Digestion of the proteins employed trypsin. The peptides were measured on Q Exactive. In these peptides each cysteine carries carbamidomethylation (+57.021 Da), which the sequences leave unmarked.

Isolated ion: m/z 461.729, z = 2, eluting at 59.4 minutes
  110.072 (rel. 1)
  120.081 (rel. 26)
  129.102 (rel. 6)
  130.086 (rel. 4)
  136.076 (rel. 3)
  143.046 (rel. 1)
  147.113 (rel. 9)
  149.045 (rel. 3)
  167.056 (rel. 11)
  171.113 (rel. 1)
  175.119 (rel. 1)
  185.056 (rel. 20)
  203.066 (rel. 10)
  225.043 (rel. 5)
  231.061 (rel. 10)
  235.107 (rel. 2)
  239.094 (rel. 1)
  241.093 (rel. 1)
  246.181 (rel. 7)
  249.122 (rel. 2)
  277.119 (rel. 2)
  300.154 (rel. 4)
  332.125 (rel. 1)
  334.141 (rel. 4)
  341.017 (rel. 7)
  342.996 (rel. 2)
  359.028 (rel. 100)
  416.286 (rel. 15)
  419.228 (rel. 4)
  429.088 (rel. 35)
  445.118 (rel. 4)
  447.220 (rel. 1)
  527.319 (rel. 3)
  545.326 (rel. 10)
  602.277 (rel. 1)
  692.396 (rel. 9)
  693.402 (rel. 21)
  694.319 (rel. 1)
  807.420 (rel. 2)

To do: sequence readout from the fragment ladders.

The neutral mass calculated from the precursor m/z 461.729 and charge 2+ is 921.443 Da.

y ions read from the C-terminal end; the starting point is water plus a proton (19.018):
y1 147.113: +128.095 = K
y2 246.181: +99.068 = V
y4 416.286: +170.105 = tentatively A + V, or G + L/I, order unknown
y5 545.326: +129.040 = E
y6 692.396: +147.070 = F
y7 807.420: +115.024 = D
Between the last y ion and the whole peptide (MH+): 115.03 = D

The steps fix DDFE<gap 170.105>VK, where a mass stands for residues that they leave open.

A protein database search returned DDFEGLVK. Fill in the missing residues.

Gap 170.105 -> GL (170.106)
Whole peptide: calculated 921.444 Da, measured 921.443.

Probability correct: 99%
Marked peaks: 147.113 (y1 +K) | 246.181 (y2 +V) | 416.286 (y4 +GL) | 545.326 (y5 +E) | 692.396 (y6 +F) | 807.420 (y7 +D) | 231.061 (b2 +DD) | 129.102 (y1-H2O) | 130.086 (y1-NH3) | 527.319 (y5-H2O) | 203.066 (a2) | 300.154 (internal EGL) | 334.141 (internal FEG) | 447.220 (internal FEGL) | 120.081 (imm. F)